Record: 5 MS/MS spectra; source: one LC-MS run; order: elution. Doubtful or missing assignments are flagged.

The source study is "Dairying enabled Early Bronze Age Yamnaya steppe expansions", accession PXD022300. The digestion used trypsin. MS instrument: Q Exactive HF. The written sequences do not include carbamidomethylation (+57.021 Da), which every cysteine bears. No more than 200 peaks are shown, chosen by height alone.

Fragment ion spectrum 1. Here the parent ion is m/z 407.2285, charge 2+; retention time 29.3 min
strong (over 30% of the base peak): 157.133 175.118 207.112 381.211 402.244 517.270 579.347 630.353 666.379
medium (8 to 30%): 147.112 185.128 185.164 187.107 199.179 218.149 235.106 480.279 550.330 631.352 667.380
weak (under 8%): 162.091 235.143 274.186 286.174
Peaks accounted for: 147.112 (y1), 207.112 (a2), 218.149 (y2), 235.106 (b2), 286.174 (int(SVV)), 381.211 (y3), 480.279 (y4), 579.347 (y5), 666.379 (y6), 667.380 (y6 iso1)
Ranking:
1. FSVVYAK (confidence 0.98)

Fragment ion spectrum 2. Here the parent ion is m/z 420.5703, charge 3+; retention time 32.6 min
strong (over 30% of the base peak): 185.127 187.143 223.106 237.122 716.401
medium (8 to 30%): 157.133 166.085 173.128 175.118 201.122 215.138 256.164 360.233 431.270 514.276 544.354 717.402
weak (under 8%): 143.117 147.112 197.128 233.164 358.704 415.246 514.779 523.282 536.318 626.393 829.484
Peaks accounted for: 157.133 (int(LA-28)), 173.128 (int(SL-28)), 175.118 (y1), 185.127 (int(LA)), 187.143 (a2), 197.128 (b2-18), 201.122 (int(SL)), 215.138 (b2), 358.704 (y7^2+), 360.233 (y3), 415.246 (y8^2+), 431.270 (y4), 514.276 (y10-18^2+), 514.779 (y10-18^2+ iso1), 523.282 (y10^2+), 544.354 (y5), 716.401 (y7), 717.402 (y7 iso1), 829.484 (y8)
Ranking:
1. TIESLGDLAGKR (confidence 0.98)

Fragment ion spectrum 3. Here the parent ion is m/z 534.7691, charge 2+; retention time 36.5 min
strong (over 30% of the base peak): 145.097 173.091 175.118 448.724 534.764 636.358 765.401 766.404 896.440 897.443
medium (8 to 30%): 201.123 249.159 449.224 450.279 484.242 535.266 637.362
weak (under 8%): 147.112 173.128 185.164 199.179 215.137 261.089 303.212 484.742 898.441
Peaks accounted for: 145.097 (a2), 173.091 (b2), 175.118 (y1), 261.089 (int(ME)), 303.212 (y2), 448.724 (y6^2+), 449.224 (y6^2+ iso1), 450.279 (y3), 484.242 (y7^2+), 484.742 (y7^2+ iso1), 534.764 (precursor^2+), 535.266 (precursor^2+ iso1), 636.358 (y4), 637.362 (y4 iso1), 765.401 (y5), 766.404 (y5 iso1), 896.440 (y6), 897.443 (y6 iso1), 898.441 (y6 iso2)
Ranking:
1. TAMEWFKR (confidence 0.99)

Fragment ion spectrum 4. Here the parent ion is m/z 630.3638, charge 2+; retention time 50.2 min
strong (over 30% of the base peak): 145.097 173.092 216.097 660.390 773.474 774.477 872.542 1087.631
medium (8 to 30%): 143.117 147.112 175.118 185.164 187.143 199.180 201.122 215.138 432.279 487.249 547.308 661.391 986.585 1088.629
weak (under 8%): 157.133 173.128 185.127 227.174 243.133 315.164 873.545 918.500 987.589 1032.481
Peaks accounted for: none
Ranking: none found

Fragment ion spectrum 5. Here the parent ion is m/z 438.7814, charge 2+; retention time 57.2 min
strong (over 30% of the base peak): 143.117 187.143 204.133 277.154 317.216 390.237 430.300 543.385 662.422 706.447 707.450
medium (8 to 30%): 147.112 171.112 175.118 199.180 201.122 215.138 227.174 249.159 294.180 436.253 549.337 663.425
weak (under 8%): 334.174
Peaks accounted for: 143.117 (a2), 147.112 (y1), 171.112 (b2), 199.180 (int(LL-28)), 204.133 (y2), 227.174 (int(LL)), 249.159 (int(LY-28)), 277.154 (int(LY)), 317.216 (y3), 334.174 (b3), 390.237 (int(LYL)), 430.300 (y4), 543.385 (y5), 706.447 (y6), 707.450 (y6 iso1)
Ranking:
1. GLYLLIGK (confidence 0.95)